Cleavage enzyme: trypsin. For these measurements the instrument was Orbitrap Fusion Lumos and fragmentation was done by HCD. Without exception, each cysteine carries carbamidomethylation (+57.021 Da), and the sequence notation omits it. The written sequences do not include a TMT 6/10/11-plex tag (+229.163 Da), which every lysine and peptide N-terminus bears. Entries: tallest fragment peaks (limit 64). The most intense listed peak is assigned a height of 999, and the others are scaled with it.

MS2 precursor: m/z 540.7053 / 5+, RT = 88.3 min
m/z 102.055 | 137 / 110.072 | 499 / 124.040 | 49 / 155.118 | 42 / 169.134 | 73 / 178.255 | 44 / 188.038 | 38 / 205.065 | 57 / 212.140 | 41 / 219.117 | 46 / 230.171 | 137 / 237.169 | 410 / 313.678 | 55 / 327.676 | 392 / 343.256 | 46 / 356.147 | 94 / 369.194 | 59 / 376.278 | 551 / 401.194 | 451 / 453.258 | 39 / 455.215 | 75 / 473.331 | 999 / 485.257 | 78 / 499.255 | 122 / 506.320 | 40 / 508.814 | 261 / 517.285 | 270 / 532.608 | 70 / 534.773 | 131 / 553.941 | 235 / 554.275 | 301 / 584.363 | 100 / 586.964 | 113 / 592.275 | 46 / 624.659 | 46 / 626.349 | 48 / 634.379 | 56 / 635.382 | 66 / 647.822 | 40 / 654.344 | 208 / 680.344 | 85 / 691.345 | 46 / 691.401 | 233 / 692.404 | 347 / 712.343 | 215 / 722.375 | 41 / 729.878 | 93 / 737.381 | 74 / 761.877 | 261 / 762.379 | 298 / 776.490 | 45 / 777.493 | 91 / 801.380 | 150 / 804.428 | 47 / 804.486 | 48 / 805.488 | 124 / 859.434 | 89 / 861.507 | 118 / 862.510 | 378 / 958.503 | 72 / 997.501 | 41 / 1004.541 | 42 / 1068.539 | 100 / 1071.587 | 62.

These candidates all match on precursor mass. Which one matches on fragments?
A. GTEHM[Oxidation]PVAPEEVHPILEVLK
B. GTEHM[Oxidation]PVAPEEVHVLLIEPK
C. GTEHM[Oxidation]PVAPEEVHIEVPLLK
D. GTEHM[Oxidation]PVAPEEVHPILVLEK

GTEHM[Oxidation]PVAPEEVHVLLIEPK, option B. Matches (b and y ions) = 14 for A, 18 for B, 14 for C and 14 for D.

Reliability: 99%
Annotation: 102.055 (Imm-E), 110.072 (Imm-H), 230.171 (tag ion), 237.169 (y2^2), 327.676 (b4^2), 356.147 (int. PEE), 376.278 (y1), 401.194 (b5^2), 455.215 (int. PEEV), 473.331 (y2), 499.255 (b7^2), 517.285 (b3), 534.773 (b8^2), 553.941 (b13^3), 554.275 (b13^3 M+1), 584.363 (y3-18), 586.964 (b14^3), 592.275 (int. PEEVH), 624.659 (b15^3), 626.349 (a4), 647.822 (b10^2), 654.344 (b4), 691.345 (int. PEEVHV), 712.343 (b11^2), 737.381 (b5-64), 761.877 (b12^2), 762.379 (b12^2 M+1), 801.380 (b5), 997.501 (b7), 1004.541 (b8-64), 1068.539 (b8)